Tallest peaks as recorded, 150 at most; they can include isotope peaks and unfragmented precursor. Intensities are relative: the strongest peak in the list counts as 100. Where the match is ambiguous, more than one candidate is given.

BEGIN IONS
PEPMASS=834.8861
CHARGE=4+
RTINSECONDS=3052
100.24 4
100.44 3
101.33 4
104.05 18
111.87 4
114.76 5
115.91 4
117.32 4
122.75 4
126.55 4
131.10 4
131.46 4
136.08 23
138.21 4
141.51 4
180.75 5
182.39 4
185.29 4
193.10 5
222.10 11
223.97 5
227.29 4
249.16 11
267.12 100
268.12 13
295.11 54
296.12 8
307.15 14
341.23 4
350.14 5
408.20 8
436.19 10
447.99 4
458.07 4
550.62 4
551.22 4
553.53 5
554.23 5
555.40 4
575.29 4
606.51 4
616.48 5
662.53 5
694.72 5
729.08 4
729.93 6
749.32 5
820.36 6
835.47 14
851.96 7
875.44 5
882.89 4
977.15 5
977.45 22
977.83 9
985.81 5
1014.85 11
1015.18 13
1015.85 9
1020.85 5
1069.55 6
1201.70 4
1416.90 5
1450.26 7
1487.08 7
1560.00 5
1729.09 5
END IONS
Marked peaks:
307.15 y2 +C(cam)K
436.19 y3 +E
551.22 y4 +D
749.32 y6 +PT
820.36 y7 +A
295.11 b2 +MY
408.20 b3 +L
267.12 a2
341.23 internal-AIR
350.14 internal-GYE
104.05 imm M
136.08 imm Y
268.12 a2 isotope
296.12 b2 isotope
Leading candidate: MYLGYEYVTAIRNLREGTC(cam)PEAPTDEC(cam)K, fairly confident, 90%
Modifications: carbamidomethylation on C19 and carbamidomethylation on C27
Mass error: -3.2 ppm
Matched intensity: 47%
Protein match: Serotransferrin (TF, P02787)
Position in protein: 332-359
Taxon: Homo sapiens
Neutral mass: 3335.515 Da
Order not shown by the fragments: M1-Y2, G4-E21, P23-T24, C27-K28

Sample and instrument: The sample comes from Homo sapiens. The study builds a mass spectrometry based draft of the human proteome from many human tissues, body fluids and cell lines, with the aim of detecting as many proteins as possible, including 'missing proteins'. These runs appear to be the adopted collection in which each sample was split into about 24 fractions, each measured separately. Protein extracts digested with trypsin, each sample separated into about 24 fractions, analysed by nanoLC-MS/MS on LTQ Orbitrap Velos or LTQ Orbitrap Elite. The peptides result from digestion with trypsin. The fragmentation method was HCD.